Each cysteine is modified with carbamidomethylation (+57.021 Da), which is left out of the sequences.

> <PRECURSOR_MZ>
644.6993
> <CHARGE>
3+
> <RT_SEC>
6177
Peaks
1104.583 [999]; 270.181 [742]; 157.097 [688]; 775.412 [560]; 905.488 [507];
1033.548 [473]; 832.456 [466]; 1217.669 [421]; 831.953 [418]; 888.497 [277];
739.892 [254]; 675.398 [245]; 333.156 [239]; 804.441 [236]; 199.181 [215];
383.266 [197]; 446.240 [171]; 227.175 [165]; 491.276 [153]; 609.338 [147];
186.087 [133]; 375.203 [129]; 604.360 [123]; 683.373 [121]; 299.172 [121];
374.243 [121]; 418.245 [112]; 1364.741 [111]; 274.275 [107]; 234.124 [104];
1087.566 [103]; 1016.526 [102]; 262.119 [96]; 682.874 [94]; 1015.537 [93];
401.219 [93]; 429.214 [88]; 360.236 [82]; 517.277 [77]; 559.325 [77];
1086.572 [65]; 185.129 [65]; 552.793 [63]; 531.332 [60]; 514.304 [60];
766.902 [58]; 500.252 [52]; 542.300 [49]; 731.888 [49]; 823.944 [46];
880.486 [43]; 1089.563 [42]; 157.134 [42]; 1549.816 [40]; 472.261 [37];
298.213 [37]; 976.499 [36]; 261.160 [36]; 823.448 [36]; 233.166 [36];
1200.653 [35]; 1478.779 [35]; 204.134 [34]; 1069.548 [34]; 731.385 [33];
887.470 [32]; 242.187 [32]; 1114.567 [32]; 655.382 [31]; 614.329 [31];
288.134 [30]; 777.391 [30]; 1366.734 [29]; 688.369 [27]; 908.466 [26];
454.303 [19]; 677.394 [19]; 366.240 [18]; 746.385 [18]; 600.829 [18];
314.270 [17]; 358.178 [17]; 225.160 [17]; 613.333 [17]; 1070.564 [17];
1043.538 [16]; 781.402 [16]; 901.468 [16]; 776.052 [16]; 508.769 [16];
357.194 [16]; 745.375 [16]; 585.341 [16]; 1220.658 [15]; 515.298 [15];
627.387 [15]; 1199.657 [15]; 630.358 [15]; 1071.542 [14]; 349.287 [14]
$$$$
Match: [Carbamyl]-ILLANFLAQTEALMRGK, firm, 99%
Modifications: carbamylation on the N-terminus
Calculated monoisotopic mass: 1931.0663 Da
Bonds covered: 15 of 16
Protein: Glucose-6-phosphate isomerase (GPI, P06744)
Protein positions: 424-440
Species: Homo sapiens
Residues whose order the peaks leave open: G16-K17
Ions assigned:
- 157.097: b1+
- 157.134: LA-CO internal
- 185.129: LA internal
- 186.087: AN internal
- 199.181: LL-CO internal
- 204.134: y2+
- 227.175: LL internal
- 233.166: FL-CO internal
- 234.124: NF-CO internal
- 242.187: a2+
- 261.160: FL internal
- 262.119: NF internal
- 270.181: b2+
- 298.213: LLA internal
- 299.172: LAN internal
- 333.156: ANF internal
- 360.236: y3+
- 375.203: NFL internal
- 383.266: b3+
- 446.240: LANF internal
- 454.303: b4+
- 491.276: y4+
- 508.769: y9-NH3++
- 517.277: y9++
- 552.793: y10++
- 600.829: y11-NH3++
- 604.360: y5+
- 609.338: y11++
- 675.398: y6+
- 682.874: y12++
- 683.373: y12++ isotope
- 731.385: y13-NH3++
- 731.888: y13-NH3++ isotope
- 739.892: y13++
- 766.902: y14-NH3++
- 775.412: y14++
- 804.441: y7+
- 823.448: y15-NH3++
- 823.944: y15-NH3++ isotope
- 831.953: y15++
- 832.456: y15++ isotope
- 887.470: y8-H2O+
- 888.497: y16++
- 905.488: y8+
- 1015.537: y9-H2O+
- 1016.526: y9-NH3+
- 1033.548: y9+
- 1086.572: y10-H2O+
- 1087.566: y10-NH3+
- 1104.583: y10+
- 1199.657: y11-H2O+
- 1200.653: y11-NH3+
- 1217.669: y11+
- 1364.741: y12+
- 1478.779: y13+
- 1549.816: y14+

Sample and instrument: The sample comes from Homo sapiens. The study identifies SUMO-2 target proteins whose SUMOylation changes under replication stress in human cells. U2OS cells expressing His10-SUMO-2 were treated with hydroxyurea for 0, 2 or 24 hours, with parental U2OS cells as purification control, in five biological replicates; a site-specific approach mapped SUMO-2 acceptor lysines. Recorded for this sample: strain: U2OS; treatment: untreated; time: 0 h; extract: His10-SUMO-2 conjugate purification (denaturing). Protein digestion was performed with trypsin. Precursor fragmentation: HCD.